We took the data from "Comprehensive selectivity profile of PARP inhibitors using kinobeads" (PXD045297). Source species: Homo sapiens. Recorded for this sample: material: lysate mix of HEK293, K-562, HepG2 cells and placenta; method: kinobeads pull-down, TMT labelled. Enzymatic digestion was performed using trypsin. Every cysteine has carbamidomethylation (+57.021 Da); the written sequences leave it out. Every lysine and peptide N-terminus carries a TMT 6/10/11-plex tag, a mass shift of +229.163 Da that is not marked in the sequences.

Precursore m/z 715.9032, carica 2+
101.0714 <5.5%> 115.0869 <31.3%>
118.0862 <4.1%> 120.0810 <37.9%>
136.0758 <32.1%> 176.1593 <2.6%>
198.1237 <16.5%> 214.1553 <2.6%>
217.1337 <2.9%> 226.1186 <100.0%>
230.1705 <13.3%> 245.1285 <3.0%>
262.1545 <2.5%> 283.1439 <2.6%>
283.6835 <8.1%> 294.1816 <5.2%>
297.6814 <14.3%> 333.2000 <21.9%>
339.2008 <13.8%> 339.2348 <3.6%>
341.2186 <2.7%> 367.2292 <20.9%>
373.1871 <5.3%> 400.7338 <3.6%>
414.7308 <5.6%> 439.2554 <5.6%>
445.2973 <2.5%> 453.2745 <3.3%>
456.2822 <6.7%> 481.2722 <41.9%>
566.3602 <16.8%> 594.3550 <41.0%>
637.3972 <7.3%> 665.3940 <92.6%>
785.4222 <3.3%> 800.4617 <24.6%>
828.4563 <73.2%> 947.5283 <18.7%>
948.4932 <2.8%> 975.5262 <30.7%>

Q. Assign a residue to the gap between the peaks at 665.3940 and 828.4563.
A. Gap of 163.0623 observed, consistent with residue mass 163.0633 for tyrosine (Y).

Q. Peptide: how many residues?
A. The peptide has 10 residues.

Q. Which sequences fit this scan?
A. HNIAYFPQIV - 0.99

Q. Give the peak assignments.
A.
101.0714: immonium Q
118.0862: y1
120.0810: immonium F
136.0758: immonium Y
198.1237: internal PQ-CO
217.1337: internal FP-CO
226.1186: internal PQ
230.1705: intact tag
245.1285: internal FP
339.2008: internal PQI
339.2348: a1
341.2186: y3-H2O
367.2292: b1
373.1871: internal FPQ
414.7308: b5²⁺
439.2554: y4-NH3
453.2745: a2
456.2822: y4
481.2722: b2
566.3602: a3
594.3550: b3
637.3972: a4
665.3940: b4
800.4617: a5
828.4563: b5
947.5283: a6
975.5262: b6

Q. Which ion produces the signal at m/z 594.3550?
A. Peak m/z 594.3550 -> b3: the first 3 residues (HNI), charge 1+.

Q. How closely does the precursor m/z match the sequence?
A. Compared with the calculated m/z (715.9033), the error amounts to -0.2 ppm.

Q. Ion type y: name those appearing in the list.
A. y1 and y4.

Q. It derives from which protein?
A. Isochorismatase domain-containing protein 2 (ISOC2, Q96AB3), residues 29 to 38.